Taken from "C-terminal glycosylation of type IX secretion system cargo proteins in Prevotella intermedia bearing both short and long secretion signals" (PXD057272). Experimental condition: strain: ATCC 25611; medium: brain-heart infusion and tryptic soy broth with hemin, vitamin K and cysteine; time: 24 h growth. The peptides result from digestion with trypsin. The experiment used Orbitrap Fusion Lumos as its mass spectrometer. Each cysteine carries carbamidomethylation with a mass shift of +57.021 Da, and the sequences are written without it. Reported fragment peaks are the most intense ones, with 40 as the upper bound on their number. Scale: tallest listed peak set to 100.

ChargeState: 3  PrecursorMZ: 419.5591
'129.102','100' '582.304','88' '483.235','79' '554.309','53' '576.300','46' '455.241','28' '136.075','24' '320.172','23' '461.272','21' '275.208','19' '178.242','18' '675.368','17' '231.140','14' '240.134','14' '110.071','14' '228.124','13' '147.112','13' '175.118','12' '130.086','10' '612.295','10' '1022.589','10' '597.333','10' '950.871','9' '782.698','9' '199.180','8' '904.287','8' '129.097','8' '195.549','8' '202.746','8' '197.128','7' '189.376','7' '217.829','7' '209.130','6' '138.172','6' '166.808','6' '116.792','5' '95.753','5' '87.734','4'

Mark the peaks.
147.112 (y1) | 275.208 (y2) | 461.272 (y4) | 231.140 (y4++) | 576.300 (y5) | 675.368 (y6) | 320.172 (b2) | 483.235 (b3) | 582.304 (b4) | 129.102 (y1-H2O) | 130.086 (y1-NH3) | 455.241 (a3) | 554.309 (a4) | 136.075 (Y immonium)

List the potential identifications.
1) RYYVVDGEKK: high, 99%